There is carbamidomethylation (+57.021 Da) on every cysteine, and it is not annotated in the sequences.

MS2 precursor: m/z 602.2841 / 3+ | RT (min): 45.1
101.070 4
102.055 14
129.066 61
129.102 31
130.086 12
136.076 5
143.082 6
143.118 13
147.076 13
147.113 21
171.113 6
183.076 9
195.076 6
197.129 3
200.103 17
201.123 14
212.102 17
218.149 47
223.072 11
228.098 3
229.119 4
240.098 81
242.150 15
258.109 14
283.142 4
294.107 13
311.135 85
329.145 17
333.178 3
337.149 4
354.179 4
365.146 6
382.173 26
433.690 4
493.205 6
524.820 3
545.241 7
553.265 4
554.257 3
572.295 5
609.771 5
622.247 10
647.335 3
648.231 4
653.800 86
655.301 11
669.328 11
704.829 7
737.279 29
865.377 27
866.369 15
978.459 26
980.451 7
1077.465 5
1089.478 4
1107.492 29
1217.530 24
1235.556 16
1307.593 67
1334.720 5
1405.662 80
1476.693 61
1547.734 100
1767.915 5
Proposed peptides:
  EQAAVAQEIKDECDAK, 0.99
Modifications: only the fixed ones | Monoisotopic mass: 1803.8309 Da | Error: -0.2 ppm | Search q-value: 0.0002 | Protein: Dynein axonemal heavy chain 7 (Dhc36C, A0A6H2EJG3) | Location: 2641-2656 | Order taken from the database: E1-Q2
Assigned peaks:
101.070 immonium Q
102.055 a1+
129.102 y1-H2O+
130.086 y1-NH3+
143.082 internal AA
143.118 internal AV-CO
147.113 y1+
171.113 internal AV
200.103 internal QA
201.123 y2-NH3+
218.149 y2+
240.098 b2-H2O+
242.150 internal AAV
258.109 b2+
311.135 b3-H2O+
329.145 b3+
333.178 y3+
382.173 b4-H2O+
493.205 y4+
545.241 y9-H2O++
553.265 b6-NH3+
554.257 y9++
609.771 y10-NH3++
622.247 y5+
653.800 y11++
737.279 y6+
865.377 y7+
978.459 y8+
1089.478 y9-H2O+
1107.492 y9+
1217.530 y10-H2O+
1235.556 y10+
1405.662 y12+
1476.693 y13+
1547.734 y14+

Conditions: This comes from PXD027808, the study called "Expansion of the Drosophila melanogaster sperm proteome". Source species: Drosophila melanogaster. Conditions of this sample: strain: w1118; material: sperm from seminal vesicles; time: 7 days old; medium: cornmeal medium. Enzyme: trypsin. Mass spectrometer used: Q Exactive.